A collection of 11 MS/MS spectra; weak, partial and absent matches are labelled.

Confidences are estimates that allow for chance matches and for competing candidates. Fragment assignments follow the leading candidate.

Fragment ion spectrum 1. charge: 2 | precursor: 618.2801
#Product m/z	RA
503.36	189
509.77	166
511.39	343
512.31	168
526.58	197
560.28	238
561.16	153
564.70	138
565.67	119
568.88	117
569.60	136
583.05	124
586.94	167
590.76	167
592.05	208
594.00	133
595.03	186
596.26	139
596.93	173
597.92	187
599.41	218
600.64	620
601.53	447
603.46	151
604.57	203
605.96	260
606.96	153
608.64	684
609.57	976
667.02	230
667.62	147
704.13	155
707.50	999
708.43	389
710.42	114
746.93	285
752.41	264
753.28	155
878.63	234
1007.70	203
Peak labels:
  707.50 y6
  878.63 y8
  1007.70 y9
  511.39 b5-H2O
  609.57 prec-H2O²⁺
  708.43 y6 iso1
Matches:
- EVEGNPDFSNK, 45%

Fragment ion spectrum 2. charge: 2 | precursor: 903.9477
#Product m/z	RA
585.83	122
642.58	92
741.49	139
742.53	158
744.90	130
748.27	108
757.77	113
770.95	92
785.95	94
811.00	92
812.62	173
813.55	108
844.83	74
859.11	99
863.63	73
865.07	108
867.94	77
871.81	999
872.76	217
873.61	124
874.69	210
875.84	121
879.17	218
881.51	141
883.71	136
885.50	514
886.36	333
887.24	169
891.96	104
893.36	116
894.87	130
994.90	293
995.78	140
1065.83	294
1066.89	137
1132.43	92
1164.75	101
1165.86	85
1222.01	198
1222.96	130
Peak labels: none
Matches: no confident match

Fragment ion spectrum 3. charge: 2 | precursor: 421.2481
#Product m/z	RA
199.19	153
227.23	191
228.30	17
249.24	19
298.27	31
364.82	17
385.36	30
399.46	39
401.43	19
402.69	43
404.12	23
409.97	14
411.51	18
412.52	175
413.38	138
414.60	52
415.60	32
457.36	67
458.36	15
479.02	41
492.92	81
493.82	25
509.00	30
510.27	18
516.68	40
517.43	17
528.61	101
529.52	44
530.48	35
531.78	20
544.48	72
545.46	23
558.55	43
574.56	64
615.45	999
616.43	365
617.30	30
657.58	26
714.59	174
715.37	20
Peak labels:
  457.36 y4
  544.48 y5
  615.45 y6
  227.23 b2
  298.27 b3
  385.36 b4
  199.19 a2
  412.52 prec-H2O²⁺
  458.36 y4 iso1
  545.46 y5 iso1
  616.43 y6 iso1
Matches:
- IIASPNAR, 60%

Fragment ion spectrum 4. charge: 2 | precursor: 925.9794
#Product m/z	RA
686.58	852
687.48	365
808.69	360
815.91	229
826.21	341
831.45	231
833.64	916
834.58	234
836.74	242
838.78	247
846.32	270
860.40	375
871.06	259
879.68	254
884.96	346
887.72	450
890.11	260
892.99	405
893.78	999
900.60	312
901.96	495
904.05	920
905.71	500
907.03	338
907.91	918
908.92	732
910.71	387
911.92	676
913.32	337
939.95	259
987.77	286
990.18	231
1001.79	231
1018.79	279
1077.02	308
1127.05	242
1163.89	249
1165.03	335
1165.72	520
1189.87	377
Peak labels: none
Matches: unidentified

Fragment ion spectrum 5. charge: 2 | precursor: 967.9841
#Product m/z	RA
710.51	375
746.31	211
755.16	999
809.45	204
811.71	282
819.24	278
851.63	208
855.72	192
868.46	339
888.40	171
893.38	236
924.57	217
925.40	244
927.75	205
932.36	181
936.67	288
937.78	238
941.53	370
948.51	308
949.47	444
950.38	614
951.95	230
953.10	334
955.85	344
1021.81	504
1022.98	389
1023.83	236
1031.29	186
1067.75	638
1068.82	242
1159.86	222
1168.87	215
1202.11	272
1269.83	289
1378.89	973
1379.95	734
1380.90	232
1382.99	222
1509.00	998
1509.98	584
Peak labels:
  1509.00 y12
  811.71 y13²⁺
  893.38 b8-H2O
  755.16 y12²⁺ or b7
  1509.98 y12 iso1
Matches:
- TPDLKAEREVYNSQER, 50%

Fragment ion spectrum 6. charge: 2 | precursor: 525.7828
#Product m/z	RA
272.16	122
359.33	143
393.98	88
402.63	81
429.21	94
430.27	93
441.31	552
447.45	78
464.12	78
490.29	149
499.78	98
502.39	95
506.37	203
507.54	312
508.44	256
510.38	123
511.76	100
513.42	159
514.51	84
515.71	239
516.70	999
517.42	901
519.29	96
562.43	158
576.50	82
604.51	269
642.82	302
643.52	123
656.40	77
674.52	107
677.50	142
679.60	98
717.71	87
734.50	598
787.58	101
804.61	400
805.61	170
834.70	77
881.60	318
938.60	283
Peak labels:
  359.33 y3
  517.42 y5
  604.51 y6
  717.71 y7
  804.61 y8
  447.45 b4
  787.58 y8-NH3
  674.52 b7-H2O
  516.70 prec-H2O²⁺
  805.61 y8 iso1
Matches:
- VFSLSSAPSR, 98%

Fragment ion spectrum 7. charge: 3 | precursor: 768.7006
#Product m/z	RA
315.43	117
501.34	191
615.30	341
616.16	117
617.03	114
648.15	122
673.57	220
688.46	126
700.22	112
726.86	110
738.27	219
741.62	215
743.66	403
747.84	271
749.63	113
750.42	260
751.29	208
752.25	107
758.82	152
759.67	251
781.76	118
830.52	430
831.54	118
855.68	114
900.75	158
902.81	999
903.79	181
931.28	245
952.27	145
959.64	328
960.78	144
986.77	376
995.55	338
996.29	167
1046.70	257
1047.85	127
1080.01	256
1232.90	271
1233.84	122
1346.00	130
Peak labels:
  315.43 y3
  501.34 y5
  743.66 y8
  830.52 y9
  959.64 y10
  741.62 b7
  1046.70 b10
  1232.90 b12
  1346.00 b13
  673.57 b13²⁺
  738.27 b14²⁺
  781.76 b15²⁺
  902.81 b18²⁺
  931.28 b19²⁺
  995.55 b20²⁺
  700.22 y15-H2O²⁺
  952.27 y19-H2O²⁺
  986.77 b20-H2O²⁺
  831.54 y9 iso1
  960.78 y10 iso1
  1047.85 b10 iso1
  1233.84 b12 iso1
Matches:
- LGVNPIM[Oxidation]M[Oxidation]SAGELESGNAGEPAK, 90%

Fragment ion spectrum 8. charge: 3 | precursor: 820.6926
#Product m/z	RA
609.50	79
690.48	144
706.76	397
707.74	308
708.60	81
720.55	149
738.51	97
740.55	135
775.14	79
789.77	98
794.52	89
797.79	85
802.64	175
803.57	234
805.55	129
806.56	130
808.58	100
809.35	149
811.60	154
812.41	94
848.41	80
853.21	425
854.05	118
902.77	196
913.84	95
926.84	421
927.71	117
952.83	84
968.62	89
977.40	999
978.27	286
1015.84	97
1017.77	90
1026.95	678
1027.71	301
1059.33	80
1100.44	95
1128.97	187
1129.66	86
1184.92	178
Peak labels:
  853.21 y16²⁺
  926.84 y17²⁺
  977.40 y18²⁺
  1100.44 y20²⁺
  609.50 b6
  1128.97 b21²⁺ or y21²⁺
Matches:
- GFGFVTFGDENSMQDAIDGMHGK, 60%

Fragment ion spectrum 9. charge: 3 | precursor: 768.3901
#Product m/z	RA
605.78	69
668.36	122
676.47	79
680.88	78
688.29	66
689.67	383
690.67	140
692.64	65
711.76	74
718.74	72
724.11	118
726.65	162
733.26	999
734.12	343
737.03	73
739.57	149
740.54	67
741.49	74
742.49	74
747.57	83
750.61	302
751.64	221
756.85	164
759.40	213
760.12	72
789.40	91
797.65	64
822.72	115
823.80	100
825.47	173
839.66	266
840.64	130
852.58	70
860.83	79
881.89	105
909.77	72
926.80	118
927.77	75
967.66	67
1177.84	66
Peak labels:
  668.36 y6
  739.57 y7
  852.58 y8
  967.66 y9
  689.67 y13²⁺
  733.26 y14²⁺
  789.40 y15²⁺
  881.89 y17²⁺
  726.65 b7
  839.66 b8
  926.80 b9
  724.11 y14-H2O²⁺
  822.72 b8-NH3
  909.77 b9-NH3
  740.54 y7 iso1
  840.64 b8 iso1
  927.77 b9 iso1
Matches:
- QNSVILAISPANQDIATSDAM[Oxidation]K, 90%

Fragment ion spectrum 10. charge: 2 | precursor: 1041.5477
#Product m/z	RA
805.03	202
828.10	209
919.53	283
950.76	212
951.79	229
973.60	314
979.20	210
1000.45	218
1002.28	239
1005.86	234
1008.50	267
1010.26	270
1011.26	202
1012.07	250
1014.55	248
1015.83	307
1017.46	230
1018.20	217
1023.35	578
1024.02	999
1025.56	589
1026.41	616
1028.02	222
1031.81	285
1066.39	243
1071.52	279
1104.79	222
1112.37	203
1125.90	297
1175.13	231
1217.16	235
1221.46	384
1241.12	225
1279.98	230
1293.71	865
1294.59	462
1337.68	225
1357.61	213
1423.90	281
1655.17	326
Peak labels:
  973.60 y9
  1104.79 y10
  1655.17 y15
  828.10 y15²⁺
  1279.98 b12
  950.76 a9
Matches:
- DALQPVLQLMLGEEGAELR, 90%

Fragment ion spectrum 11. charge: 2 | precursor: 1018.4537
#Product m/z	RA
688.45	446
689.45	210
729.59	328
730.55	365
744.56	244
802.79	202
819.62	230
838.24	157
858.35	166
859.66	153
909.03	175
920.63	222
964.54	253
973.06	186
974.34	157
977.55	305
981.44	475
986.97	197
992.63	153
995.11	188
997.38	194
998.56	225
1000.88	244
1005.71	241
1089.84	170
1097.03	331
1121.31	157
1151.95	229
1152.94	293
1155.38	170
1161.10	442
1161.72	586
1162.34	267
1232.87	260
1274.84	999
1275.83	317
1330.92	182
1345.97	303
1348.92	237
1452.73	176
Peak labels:
  688.45 y6
  819.62 y7
  920.63 y8
  1274.84 y11
  1345.97 y12
  859.66 b8
  1348.92 b12
  744.56 b7-H2O
  1330.92 b12-H2O
  689.45 y6 iso1
  1275.83 y11 iso1
Matches:
- SMLETEAPQETMPDTEAR, 90%

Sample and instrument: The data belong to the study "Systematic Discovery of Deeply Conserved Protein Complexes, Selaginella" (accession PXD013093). The sample comes from Selaginella moellendorffii. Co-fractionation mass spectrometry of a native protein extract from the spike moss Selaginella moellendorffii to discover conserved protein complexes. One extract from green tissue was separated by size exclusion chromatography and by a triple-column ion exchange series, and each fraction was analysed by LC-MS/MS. Proteolysis was carried out with trypsin. MS used: Orbitrap Fusion Lumos. Fragments were measured at unit resolution, so match them within 0.5 m/z.